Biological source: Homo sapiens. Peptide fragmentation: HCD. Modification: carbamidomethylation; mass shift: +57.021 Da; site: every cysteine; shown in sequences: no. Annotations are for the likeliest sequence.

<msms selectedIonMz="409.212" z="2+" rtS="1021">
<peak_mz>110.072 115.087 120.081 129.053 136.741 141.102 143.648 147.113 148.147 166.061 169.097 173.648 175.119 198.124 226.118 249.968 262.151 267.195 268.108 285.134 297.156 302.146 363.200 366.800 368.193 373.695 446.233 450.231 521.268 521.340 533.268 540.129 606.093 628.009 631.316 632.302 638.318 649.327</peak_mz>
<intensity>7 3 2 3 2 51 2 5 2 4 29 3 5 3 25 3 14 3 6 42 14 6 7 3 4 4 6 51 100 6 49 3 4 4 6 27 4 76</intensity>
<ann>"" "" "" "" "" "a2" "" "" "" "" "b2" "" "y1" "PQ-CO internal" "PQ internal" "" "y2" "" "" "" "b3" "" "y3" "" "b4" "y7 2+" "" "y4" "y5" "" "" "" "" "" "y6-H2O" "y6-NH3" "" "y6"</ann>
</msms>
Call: APQASTSR [high, 99%]
Mods: none; Chemical formula: C32H56N12O13; Protein match: KN motif and ankyrin repeat domain-containing protein 4 (KANK4, Q5T7N3); Position in protein: 115-122; Organism: Homo sapiens; Measured neutral mass: 816.409 Da